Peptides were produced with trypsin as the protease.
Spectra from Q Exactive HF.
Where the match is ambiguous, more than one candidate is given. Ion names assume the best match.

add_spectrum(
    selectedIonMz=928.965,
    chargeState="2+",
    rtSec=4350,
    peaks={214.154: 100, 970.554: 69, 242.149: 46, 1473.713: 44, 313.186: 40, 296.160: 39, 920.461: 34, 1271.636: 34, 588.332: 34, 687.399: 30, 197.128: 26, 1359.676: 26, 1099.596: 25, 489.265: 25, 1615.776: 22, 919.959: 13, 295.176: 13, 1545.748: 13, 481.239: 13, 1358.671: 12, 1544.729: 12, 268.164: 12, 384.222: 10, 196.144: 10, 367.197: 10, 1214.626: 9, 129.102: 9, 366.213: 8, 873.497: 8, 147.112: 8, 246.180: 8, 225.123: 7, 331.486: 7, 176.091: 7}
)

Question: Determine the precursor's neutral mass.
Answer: Mass (neutral) 1855.915 Da, computed as (m/z − 1.00728) × 2.

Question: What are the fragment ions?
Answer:
147.112: y_1
246.180: y_2
489.265: y_4
588.332: y_5
687.399: y_6
873.497: y_8
970.554: y_9
1099.596: y_10
1214.626: y_11
1271.636: y_12
1358.671: y_13
1473.713: y_14
1544.729: y_15
1615.776: y_16
242.149: b_2
313.186: b_3
384.222: b_4
129.102: y_1-H2O
225.123: b_2-NH3
295.176: b_3-H2O
296.160: b_3-NH3
366.213: b_4-H2O
367.197: b_4-NH3
481.239: b_5-H2O
214.154: a_2
919.959: precursor-H2O++

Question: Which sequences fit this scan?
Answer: QIAAN(+0.98)SGDEPSVVVNEVK (near certain)

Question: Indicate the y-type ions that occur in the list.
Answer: y1, y2, y4, y5, y6, y8, y9, y10, y11, y12, y13, y14, y15 and y16.